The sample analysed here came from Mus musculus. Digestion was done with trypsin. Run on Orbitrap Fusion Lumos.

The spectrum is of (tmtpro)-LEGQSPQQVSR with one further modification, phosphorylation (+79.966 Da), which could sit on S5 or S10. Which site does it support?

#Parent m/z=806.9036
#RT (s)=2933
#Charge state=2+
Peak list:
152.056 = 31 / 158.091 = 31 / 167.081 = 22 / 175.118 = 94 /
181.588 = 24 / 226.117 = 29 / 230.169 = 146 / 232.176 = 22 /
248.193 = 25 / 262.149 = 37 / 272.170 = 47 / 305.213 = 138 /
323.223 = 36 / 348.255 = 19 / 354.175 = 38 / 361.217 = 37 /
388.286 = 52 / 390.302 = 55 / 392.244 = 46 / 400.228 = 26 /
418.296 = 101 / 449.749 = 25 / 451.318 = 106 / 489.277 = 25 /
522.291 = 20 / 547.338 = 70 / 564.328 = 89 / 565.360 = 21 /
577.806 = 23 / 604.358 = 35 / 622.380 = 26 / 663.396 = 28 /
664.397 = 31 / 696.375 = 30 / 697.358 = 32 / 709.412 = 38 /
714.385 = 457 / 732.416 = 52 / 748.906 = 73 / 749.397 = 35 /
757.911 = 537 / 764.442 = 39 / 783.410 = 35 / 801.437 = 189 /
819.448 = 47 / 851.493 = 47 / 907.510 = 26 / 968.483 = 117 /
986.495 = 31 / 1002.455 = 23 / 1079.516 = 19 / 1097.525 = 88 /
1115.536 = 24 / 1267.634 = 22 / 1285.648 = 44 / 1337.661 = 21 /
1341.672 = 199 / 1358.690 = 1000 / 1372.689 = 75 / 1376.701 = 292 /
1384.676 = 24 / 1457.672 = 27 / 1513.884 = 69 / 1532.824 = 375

Ion evidence (y2 at 262.149, y3 at 361.217 and y6 at 714.385) fits S5, not S10. Answer: S5 ((tmtpro)-LEGQS(ph)PQQVSR).

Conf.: almost certain, 99%
Peak annotations: y1-NH3 (158.091); y1 (175.118); y2 (262.149); cleaved tag (305.213); PQQ internal (354.175); y3 (361.217); a1 (390.302); b1 (418.296); y4 (489.277); b2 (547.338); b3 (604.358); y6-H2O (696.375); y6-NH3 (697.358); y6 (714.385); b4 (732.416); prec-H3PO4 2+ (757.911); y7-H3PO4 (783.410); b5-H3PO4 (801.437); y9-H3PO4 (968.483); y10-H3PO4 (1097.525)